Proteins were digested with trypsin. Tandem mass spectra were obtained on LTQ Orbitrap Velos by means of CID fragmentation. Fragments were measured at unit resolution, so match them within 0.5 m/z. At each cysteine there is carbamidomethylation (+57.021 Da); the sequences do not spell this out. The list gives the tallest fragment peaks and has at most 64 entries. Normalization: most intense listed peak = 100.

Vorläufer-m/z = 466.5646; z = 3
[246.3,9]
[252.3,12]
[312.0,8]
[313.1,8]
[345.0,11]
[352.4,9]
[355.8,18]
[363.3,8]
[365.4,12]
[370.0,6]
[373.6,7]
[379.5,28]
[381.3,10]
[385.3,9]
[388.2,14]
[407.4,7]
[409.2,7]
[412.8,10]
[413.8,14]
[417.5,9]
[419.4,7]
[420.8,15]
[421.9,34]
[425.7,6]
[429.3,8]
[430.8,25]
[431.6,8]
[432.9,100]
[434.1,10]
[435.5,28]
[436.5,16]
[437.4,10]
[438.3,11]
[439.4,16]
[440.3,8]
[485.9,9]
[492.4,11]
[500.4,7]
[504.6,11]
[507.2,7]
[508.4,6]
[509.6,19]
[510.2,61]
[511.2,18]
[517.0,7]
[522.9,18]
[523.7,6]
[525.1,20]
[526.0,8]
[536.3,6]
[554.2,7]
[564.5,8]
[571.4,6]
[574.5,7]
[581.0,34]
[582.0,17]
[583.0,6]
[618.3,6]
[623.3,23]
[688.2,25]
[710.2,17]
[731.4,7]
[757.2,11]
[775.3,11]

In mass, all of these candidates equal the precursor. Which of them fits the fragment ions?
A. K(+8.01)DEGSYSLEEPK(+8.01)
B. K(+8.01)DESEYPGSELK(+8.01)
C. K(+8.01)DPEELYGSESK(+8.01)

A
Matching b and y ions: 15 for A, 4 for B and 2 for C.

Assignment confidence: high
Labelled peaks: 510.2: y4, 688.2: b6, 623.3: y5, 525.1: b5, 511.2: y4 M+1, 355.8: y6 2+, 710.2: y6, 388.2: b7 2+, 345.0: b6 2+, 757.2: b7-H2O, 775.3: b7, 526.0: b5 M+1, 507.2: b5-H2O